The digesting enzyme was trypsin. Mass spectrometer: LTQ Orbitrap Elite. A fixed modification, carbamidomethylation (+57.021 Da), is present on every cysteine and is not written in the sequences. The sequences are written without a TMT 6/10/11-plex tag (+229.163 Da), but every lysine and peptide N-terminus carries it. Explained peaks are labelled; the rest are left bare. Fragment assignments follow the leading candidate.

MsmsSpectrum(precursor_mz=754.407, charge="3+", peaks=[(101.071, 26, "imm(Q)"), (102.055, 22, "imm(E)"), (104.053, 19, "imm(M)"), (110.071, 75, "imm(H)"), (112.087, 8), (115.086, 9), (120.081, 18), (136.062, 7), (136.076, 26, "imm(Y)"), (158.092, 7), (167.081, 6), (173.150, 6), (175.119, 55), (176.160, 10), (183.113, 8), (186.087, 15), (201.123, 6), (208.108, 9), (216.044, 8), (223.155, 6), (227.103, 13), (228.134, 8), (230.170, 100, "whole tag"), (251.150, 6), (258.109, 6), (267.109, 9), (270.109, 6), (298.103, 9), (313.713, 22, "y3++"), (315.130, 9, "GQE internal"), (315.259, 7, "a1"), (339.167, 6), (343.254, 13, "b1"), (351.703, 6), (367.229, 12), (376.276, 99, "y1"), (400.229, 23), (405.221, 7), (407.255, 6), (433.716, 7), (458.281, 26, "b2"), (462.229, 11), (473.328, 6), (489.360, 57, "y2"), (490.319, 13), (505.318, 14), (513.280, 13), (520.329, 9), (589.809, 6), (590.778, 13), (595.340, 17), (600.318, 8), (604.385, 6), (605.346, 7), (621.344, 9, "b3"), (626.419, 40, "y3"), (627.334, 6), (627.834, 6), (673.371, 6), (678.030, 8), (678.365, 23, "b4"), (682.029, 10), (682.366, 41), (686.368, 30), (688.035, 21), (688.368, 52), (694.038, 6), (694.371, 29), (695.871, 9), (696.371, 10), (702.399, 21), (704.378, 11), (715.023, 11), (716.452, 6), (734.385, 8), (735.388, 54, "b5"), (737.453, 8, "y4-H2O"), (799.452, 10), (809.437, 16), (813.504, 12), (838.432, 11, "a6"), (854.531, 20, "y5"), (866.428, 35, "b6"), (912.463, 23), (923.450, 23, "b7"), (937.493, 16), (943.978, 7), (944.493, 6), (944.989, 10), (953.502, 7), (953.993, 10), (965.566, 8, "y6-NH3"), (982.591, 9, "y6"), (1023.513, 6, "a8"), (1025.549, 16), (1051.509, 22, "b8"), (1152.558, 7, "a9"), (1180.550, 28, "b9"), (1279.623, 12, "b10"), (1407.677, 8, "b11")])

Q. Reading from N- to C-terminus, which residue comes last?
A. Lysine (K).

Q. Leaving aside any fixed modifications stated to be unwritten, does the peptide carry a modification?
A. No, none.

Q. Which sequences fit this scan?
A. {"LDYGGMGQEVQVEHIK": "99%"}

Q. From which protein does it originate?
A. Carboxymethylenebutenolidase homolog (Cmbl, Q7TP52), residues 16 to 31.

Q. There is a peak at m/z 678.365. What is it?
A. m/z 678.365 = b4; the first 4 residues (LDYG), charge 1+.

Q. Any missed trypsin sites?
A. Zero missed sites.